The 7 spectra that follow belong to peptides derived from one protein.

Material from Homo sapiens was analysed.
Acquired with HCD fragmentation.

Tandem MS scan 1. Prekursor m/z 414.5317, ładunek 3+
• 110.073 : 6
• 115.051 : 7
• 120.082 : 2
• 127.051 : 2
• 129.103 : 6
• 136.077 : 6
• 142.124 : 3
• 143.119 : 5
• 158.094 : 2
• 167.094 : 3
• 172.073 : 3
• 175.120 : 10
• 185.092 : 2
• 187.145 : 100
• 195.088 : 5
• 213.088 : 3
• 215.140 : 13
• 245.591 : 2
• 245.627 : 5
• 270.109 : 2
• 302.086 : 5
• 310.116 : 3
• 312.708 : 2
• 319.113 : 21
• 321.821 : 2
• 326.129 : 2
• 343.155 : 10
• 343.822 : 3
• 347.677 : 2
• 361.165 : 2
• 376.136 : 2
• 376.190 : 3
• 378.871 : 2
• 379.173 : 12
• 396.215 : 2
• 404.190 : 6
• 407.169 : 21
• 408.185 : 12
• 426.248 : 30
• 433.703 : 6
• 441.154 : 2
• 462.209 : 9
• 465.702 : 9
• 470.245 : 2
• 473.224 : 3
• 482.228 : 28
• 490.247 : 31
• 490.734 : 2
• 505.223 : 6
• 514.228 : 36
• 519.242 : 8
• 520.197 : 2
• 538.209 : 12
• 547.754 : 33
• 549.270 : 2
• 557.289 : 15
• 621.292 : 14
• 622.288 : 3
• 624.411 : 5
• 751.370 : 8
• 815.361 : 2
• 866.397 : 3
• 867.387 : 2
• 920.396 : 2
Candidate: TLPDGHMPAM[Oxidation]R
P(correct): 99%
Fragment matches: 110.073 = immonium H | 158.094 = y1-NH3 | 167.094 = int(GH-CO) | 175.120 = y1 | 185.092 = int(PD-CO) | 187.145 = a2 | 195.088 = int(GH) | 213.088 = int(PD) | 215.140 = b2 | 245.627 = y4^2 | 270.109 = int(PDG) | 310.116 = int(DGH) | 326.129 = int(GHM) | 343.155 = y9^3 | 376.190 = y7-CH4SO^2 | 407.169 = int(PDGH) | 408.185 = y7^2 | 426.248 = y4-CH4SO | 433.703 = y8-CH4SO^2 | 441.154 = int(DGHM) | 465.702 = y8^2 | 473.224 = y4-NH3 | 482.228 = y9-CH4SO^2 | 490.247 = y4 | 505.223 = y9-H2O^2 | 514.228 = y9^2 | 538.209 = int(PDGHM) | 557.289 = y5-CH4SO | 621.292 = p^2 | 751.370 = y7-CH4SO | 815.361 = y7 | 866.397 = y8-CH4SO

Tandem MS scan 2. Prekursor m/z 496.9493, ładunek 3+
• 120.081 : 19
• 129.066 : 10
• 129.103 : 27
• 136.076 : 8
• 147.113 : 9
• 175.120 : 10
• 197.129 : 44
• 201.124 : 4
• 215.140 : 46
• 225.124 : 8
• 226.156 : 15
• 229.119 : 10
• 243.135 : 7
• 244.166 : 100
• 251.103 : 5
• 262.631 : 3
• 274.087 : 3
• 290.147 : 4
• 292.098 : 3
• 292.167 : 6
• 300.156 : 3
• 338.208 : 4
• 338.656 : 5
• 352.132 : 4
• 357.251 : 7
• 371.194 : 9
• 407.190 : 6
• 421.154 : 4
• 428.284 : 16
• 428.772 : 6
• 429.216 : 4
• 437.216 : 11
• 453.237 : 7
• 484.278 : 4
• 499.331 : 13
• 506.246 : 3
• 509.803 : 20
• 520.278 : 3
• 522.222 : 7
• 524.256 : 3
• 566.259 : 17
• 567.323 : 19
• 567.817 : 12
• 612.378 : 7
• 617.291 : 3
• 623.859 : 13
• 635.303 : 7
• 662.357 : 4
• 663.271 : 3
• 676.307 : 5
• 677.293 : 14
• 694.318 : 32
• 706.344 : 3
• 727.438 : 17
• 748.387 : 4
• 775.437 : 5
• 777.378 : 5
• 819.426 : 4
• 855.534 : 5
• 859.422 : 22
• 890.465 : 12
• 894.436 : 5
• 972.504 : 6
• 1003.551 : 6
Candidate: EILDYKDLAAIPK
P(correct): 99%
Fragment matches: 129.103 = y1-H2O | 136.076 = immonium Y | 147.113 = y1 | 201.124 = int(LD-CO) | 215.140 = a2 | 225.124 = b2-H2O | 226.156 = y2-H2O | 229.119 = int(LD) | 243.135 = b2 | 244.166 = y2 | 292.167 = int(YK) | 300.156 = int(DLA) | 338.208 = b3-H2O | 357.251 = y3 | 371.194 = int(DLAA) | 453.237 = b4-H2O | 499.331 = y5 | 509.803 = y9^2 | 520.278 = int(LDYK) | 522.222 = int(DYKD) | 623.859 = y11^2 | 727.438 = y7 | 855.534 = y8 | 859.422 = b7-H2O | 972.504 = b8-H2O

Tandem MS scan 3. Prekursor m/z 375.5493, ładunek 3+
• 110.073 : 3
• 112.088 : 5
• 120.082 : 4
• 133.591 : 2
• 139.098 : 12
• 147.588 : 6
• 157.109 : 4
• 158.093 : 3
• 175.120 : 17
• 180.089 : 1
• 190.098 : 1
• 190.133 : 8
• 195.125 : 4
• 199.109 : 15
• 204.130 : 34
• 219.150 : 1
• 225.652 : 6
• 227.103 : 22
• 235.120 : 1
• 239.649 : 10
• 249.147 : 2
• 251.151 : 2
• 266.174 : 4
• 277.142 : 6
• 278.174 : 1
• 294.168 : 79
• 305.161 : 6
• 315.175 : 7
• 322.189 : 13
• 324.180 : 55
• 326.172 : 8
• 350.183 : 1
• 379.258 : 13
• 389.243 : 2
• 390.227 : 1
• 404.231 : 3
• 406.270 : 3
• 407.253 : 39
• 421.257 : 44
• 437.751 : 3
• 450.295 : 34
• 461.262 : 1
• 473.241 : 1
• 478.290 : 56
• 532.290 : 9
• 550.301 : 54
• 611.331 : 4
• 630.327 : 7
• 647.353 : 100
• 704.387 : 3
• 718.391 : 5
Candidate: RHLAPEVFR
P(correct): 99%
Fragment matches: 110.073 = immonium H | 112.088 = immonium R-NH3 | 120.082 = immonium F | 147.588 = b2^2 | 157.109 = y1-H2O | 158.093 = y1-NH3 | 175.120 = y1 | 195.125 = b3-H2O^2 | 199.109 = int(PE-CO) | 204.130 = b3^2 | 227.103 = int(PE) | 239.649 = b4^2 | 251.151 = int(HL) | 266.174 = a2 | 277.142 = b2-NH3 | 294.168 = b2 | 305.161 = y2-NH3 | 315.175 = y5-H2O^2 | 322.189 = y2 | 324.180 = y5^2 | 326.172 = int(PEV) | 379.258 = a3 | 389.243 = b3-H2O | 390.227 = b3-NH3 | 404.231 = y3-NH3 | 407.253 = b3 | 421.257 = y3 | 450.295 = a4 | 461.262 = b4-NH3 | 473.241 = int(PEVF) | 478.290 = b4 | 532.290 = y4-H2O | 550.301 = y4 | 630.327 = y5-NH3 | 647.353 = y5 | 704.387 = b6 | 718.391 = y6

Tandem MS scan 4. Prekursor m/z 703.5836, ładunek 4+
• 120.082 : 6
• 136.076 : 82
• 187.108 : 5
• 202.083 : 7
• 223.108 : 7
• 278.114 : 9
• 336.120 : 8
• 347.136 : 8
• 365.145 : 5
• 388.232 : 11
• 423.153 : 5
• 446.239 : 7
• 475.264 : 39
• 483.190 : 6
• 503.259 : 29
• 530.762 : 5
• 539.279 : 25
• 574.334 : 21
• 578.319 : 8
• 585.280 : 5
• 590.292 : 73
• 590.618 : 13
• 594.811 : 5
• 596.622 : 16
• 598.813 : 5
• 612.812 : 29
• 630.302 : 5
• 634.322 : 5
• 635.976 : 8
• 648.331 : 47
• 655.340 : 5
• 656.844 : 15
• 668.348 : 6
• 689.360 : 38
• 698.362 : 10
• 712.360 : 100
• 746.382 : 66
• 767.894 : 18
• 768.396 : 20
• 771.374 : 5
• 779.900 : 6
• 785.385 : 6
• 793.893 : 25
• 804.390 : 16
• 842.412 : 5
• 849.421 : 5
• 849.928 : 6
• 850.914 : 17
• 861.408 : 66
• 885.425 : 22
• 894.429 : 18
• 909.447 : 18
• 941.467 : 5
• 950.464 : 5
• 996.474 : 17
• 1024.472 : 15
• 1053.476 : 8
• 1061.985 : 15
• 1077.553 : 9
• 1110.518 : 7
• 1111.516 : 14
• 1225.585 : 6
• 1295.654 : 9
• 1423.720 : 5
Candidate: NGLHRPVSTDFAQYNSYGDVSGGVRD
P(correct): 99%
Fragment matches: 120.082 = immonium F | 136.076 = immonium Y | 187.108 = int(VS) | 202.083 = int(NS) | 278.114 = int(YN) | 336.120 = int(YGD) | 347.136 = int(YNS-H2O) | 365.145 = int(YNS) | 423.153 = int(SYGD) | 446.239 = y4 | 503.259 = y5 | 530.762 = b10-NH3^2 | 539.279 = b10^2 | 578.319 = b5 | 590.292 = y6 | 596.622 = b16^3 | 612.812 = b11^2 | 648.331 = b12^2 | 689.360 = y7 | 712.360 = b13^2 | 785.385 = b14-NH3^2 | 793.893 = b14^2 | 804.390 = y8 | 850.914 = b15^2 | 861.408 = y9 | 885.425 = b16-H2O^2 | 894.429 = b16^2 | 1024.472 = y10 | 1053.476 = b19-NH3^2 | 1061.985 = b19^2 | 1077.553 = b10 | 1111.516 = y11 | 1295.654 = b12 | 1423.720 = b13

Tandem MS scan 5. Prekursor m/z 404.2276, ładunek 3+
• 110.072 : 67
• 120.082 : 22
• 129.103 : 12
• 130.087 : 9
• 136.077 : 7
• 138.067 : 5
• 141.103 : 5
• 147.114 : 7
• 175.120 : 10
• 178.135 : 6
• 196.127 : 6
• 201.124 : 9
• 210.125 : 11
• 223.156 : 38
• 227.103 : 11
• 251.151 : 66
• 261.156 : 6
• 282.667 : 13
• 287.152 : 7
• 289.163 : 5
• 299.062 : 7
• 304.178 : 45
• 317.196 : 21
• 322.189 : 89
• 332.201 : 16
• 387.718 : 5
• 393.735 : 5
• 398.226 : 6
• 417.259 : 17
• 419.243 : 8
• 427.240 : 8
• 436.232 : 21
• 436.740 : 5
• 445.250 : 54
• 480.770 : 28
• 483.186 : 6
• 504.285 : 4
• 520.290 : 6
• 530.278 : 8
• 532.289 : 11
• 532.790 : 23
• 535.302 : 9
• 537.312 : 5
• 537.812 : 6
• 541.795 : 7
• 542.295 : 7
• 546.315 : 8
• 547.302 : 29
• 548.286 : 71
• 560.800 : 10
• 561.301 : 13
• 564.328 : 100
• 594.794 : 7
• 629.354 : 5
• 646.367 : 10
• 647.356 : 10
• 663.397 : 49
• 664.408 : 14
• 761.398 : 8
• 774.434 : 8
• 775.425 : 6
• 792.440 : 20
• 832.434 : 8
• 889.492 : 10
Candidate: HLAPEVFREI
P(correct): 90%
Fragment matches: 110.072 = immonium H | 120.082 = immonium F | 201.124 = b4-H2O^2 | 210.125 = b4^2 | 223.156 = a2 | 227.103 = int(PE) | 251.151 = b2 | 282.667 = y4^2 | 304.178 = b3-H2O | 322.189 = b3 | 332.201 = y5^2 | 387.718 = y6-H2O^2 | 398.226 = p-H2O^3 | 417.259 = y3 | 419.243 = b4 | 436.232 = y7-H2O^2 | 436.740 = y7-NH3^2 | 445.250 = y7^2 | 480.770 = y8^2 | 520.290 = a5 | 530.278 = b5-H2O | 537.312 = y9^2 | 537.812 = y9^2+i | 546.315 = y4-H2O | 547.302 = y4-NH3 | 548.286 = b5 | 564.328 = y4 | 629.354 = b6-H2O | 646.367 = y5-NH3 | 647.356 = b6 | 663.397 = y5 | 774.434 = y6-H2O | 792.440 = y6 | 889.492 = y7

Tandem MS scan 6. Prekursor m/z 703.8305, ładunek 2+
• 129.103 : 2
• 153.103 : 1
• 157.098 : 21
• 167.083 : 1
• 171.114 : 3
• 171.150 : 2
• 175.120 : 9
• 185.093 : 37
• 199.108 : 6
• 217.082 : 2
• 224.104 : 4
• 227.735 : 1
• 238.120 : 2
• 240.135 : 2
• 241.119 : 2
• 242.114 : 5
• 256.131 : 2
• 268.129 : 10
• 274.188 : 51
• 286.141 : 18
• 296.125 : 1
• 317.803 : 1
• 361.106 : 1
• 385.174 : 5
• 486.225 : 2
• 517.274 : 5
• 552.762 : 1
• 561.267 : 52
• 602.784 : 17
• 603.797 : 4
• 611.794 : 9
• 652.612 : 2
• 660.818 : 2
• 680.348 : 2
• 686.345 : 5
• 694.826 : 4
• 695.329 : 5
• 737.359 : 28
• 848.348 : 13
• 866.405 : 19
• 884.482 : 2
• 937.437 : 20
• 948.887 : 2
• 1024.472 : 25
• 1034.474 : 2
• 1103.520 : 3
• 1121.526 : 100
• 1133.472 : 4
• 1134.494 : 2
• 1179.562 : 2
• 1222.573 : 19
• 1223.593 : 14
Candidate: SPTPSAEGYQDVR
P(correct): 99%
Fragment matches: 157.098 = a2 | 167.083 = b2-H2O | 171.114 = int(PT-CO) | 175.120 = y1 | 185.093 = b2 | 199.108 = int(PT) | 238.120 = int(PSA-H2O) | 256.131 = int(PSA) | 268.129 = b3-H2O | 274.188 = y2 | 286.141 = b3 | 385.174 = int(PSAE) | 517.274 = y4 | 561.267 = y10^2 | 602.784 = y11-H2O^2 | 611.794 = y11^2 | 694.826 = p-H2O^2 | 695.329 = p-H2O^2+i | 737.359 = y6 | 866.405 = y7 | 937.437 = y8 | 1024.472 = y9 | 1103.520 = y10-H2O | 1121.526 = y10 | 1133.472 = b11 | 1222.573 = y11

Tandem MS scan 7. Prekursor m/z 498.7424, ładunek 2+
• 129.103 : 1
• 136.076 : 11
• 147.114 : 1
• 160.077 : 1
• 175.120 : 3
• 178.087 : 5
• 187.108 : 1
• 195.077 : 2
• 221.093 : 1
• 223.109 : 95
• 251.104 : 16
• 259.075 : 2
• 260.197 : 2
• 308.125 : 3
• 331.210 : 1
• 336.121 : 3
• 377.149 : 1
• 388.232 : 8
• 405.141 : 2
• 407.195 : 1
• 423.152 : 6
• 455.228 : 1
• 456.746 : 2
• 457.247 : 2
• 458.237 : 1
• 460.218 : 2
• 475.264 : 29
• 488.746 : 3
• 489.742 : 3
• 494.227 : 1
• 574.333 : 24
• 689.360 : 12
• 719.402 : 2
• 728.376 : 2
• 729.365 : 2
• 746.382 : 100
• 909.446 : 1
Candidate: SYGDVSGGVR
P(correct): 99%
Fragment matches: 136.076 = immonium Y | 175.120 = y1 | 187.108 = int(VS) | 221.093 = int(YG) | 223.109 = a2 | 251.104 = b2 | 308.125 = b3 | 331.210 = y3 | 336.121 = int(YGD) | 388.232 = y4 | 405.141 = b4-H2O | 423.152 = b4 | 455.228 = y9^2 | 458.237 = y5-NH3 | 475.264 = y5 | 489.742 = p-H2O^2 | 574.333 = y6 | 689.360 = y7 | 728.376 = y8-H2O | 746.382 = y8 | 909.446 = y9

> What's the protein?
Actin-binding LIM protein 1 (ABLIM1, O14639).

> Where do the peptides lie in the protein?
EILDYKDLAAIPK (379-391), SPTPSAEGYQDVR (431-443), NGLHRPVSTDFAQYNSYGDVSGGVRD (662-687), SYGDVSGGVR (677-686), TLPDGHMPAMR (690-700), RHLAPEVFR (742-750), HLAPEVFREI (743-752).

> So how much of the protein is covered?
covered=74; length=778 residues; coverage=10%